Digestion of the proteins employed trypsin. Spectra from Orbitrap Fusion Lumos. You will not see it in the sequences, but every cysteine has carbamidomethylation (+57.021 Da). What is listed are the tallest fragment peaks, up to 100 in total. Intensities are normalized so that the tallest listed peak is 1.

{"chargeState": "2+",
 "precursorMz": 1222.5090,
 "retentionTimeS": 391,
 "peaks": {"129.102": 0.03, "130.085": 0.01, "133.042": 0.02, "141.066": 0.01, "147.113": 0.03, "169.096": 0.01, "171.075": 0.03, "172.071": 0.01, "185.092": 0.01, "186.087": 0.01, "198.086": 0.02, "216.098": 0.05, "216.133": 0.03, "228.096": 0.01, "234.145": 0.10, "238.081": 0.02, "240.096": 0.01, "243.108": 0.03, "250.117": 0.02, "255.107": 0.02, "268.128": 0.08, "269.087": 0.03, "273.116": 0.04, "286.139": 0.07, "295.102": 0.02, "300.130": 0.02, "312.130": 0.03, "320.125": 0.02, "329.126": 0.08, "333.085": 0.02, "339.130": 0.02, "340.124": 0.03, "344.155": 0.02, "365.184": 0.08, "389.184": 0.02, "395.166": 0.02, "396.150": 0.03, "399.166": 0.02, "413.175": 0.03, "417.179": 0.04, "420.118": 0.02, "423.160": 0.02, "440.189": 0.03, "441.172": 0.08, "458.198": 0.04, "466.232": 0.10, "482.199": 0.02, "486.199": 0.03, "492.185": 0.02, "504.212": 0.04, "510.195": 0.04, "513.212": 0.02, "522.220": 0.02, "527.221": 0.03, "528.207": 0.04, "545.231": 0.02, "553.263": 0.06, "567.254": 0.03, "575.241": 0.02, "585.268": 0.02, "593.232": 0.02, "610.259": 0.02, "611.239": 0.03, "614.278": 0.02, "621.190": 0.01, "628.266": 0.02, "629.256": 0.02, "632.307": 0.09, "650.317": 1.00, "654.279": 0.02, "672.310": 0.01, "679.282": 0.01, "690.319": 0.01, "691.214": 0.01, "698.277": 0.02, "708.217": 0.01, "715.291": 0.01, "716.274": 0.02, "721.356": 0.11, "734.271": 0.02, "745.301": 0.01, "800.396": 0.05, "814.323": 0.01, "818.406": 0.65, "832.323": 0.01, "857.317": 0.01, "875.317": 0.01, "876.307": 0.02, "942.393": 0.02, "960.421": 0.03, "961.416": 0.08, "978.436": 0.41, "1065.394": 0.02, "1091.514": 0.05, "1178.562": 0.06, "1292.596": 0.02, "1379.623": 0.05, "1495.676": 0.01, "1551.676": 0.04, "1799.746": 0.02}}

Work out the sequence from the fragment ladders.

Precursor neutral mass is 2443.003 Da (m/z 1222.5090, charge state 2+).

From the C-terminus, the y series, with water plus one proton (19.018) as its origin:
y1 147.113: +128.095 = K
y2 234.145: +87.032 = S
y3 365.184: +131.039 = M
y4 466.232: +101.048 = T
y5 553.263: +87.031 = S
y6 650.317: +97.054 = P
y7 721.356: +71.039 = A
y8 818.406: +97.050 = P
y9 978.436: +160.030 = C(+57.02)
y10 1091.514: +113.078 = L/I
y11 1178.562: +87.048 = S
y12 1292.596: +114.034 = N
y13 1379.623: +87.027 = S
y15 1551.676: +172.053 = a gap, perhaps D + G
The last y ion falls 892.33 short of MH+, which corresponds to an open gap

For the b series, read from the N-terminus and start from a proton (1.007):
b(n) 186.087: +185.080 = a gap, perhaps A + N, or G + Q
b(n) 243.108: +57.021 = G
b(n) 458.198: +215.090 = a gap, perhaps N + T, or Q + S
b(n) 545.231: +87.033 = S
b(n) 1065.394: +520.163 = an open gap

Given the precursor mass, the b ion at 545.231 and the y ion at 1551.676 break bonds that are 348.11 apart: an open gap

Combined: [gap 185.080]G[gap 215.090]S[gap 348.11][gap 172.053]SNSLCPAPSTMSK. These steps give only the mass of each gap. L is written for L/I.

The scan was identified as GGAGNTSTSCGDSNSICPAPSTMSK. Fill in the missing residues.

Gap 185.080 -> GGA (185.080)
Gap 215.090 -> NT (215.091)
Gap 348.11 -> TSC[Carbamidomethyl] (348.110)
Gap 172.053 -> GD (172.048)
Calculated mass 2443.005 Da; observed 2443.003 Da.

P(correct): 0.99
Fragment matches:
* 129.102 = y1-H2O
* 130.085 = y1-NH3
* 133.042 = imm(C(cam))
* 147.113 = y1
* 169.096 = int(PA)
* 172.071 = int(GN)
* 185.092 = int(PS)
* 186.087 = b3
* 198.086 = int(NT-H2O)
* 216.098 = int(NT)
* 216.133 = y2-H2O
* 234.145 = y2
* 243.108 = b4
* 268.128 = int(PST-H2O)
* 286.139 = int(PST)
* 300.130 = int(GAGN)
* 320.125 = int(STM)
* 329.126 = int(CPA)
* 333.085 = int(CGD)
* 340.124 = b5-NH3
* 344.155 = int(AGNT)
* 365.184 = y3
* 417.179 = int(PSTM)
* 420.118 = int(SCGD)
* 440.189 = b6-H2O
* 441.172 = b6-NH3
* 458.198 = b6
* 466.232 = y4
* 504.212 = int(PSTMS)
* 527.221 = b7-H2O
* 528.207 = b7-NH3
* 545.231 = b7
* 553.263 = y5
* 585.268 = int(PAPSTM)
* 628.266 = b8-H2O
* 629.256 = b8-NH3
* 632.307 = y6-H2O
* 650.317 = y6
* 690.319 = y13 2+
* 721.356 = y7
* 800.396 = y8-H2O
* 818.406 = y8
* 876.307 = b10-NH3
* 960.421 = y9-H2O
* 961.416 = y9-NH3
* 978.436 = y9
* 1065.394 = b12
* 1091.514 = y10
* 1178.562 = y11
* 1292.596 = y12
* 1379.623 = y13
* 1551.676 = y15